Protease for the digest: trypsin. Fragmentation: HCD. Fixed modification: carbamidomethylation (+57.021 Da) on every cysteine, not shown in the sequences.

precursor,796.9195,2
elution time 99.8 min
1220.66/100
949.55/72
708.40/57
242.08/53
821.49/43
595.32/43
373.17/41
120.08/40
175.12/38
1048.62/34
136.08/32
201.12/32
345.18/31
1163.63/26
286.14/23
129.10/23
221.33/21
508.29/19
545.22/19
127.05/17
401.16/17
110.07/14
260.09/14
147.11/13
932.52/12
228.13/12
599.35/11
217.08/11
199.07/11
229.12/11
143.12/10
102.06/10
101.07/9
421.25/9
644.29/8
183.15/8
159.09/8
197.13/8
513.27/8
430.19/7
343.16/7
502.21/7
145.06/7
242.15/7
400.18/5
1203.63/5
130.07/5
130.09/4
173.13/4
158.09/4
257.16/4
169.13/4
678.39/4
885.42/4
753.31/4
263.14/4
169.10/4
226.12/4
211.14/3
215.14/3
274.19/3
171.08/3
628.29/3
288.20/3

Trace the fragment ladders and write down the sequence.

Converting the precursor at m/z 796.9195 (2+) to neutral mass gives 1591.824 Da.

y series from the C-terminal end, starting value H2O + H+ (19.018):
y1 175.12: +156.10 = R
y2 274.19: +99.07 = V
y3 421.25: +147.06 = F
y4 508.29: +87.04 = S
y5 595.32: +87.03 = S
y6 708.40: +113.08 = L/I
y7 821.49: +113.09 = L/I
y8 949.55: +128.06 = Q
y9 1048.62: +99.07 = V
y10 1163.63: +115.01 = D
y11 1220.66: +57.03 = G
Going from the last y ion to the whole peptide (MH+): 372.17 = maybe W + W

For the b series, read from the N-terminus and start from a proton (1.007):
b(n) 145.06: +144.05 = possibly G + S (order not shown)
b(n) 260.09: +115.03 = D
b(n) 373.17: +113.08 = L/I
b(n) 430.19: +57.02 = G
b(n) 545.22: +115.03 = D
b(n) 644.29: +99.07 = V

The steps fix [144.05]DLGDVQLLSSFVR, where a mass stands for residues that they leave open. Read L as L or I.

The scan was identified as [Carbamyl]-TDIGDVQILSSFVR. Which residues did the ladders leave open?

[Carbamyl]-T weighs 144.053, for the gap of 144.05.
Calculated mass 1591.821 Da; observed 1591.824 Da.

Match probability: 0.99
Marked peaks: 175.12 = y1; 274.19 = y2; 421.25 = y3; 508.29 = y4; 595.32 = y5; 708.40 = y6; 821.49 = y7; 949.55 = y8; 1048.62 = y9; 1163.63 = y10; 1220.66 = y11; 145.06 = b1; 260.09 = b2; 373.17 = b3; 430.19 = b4; 545.22 = b5; 644.29 = b6; 158.09 = y1-17; 257.16 = y2-17; 932.52 = y8-17; 1203.63 = y11-17; 242.08 = b2-18; 345.18 = a3; 173.13 = int LS-28; 201.12 = int LS; 228.13 = int VQ; 229.12 = int DI; 242.15 = int QI; 286.14 = int DIG; 343.16 = int DVQ; 401.16 = int DIGD; 101.07 = Q immonium; 120.08 = F immonium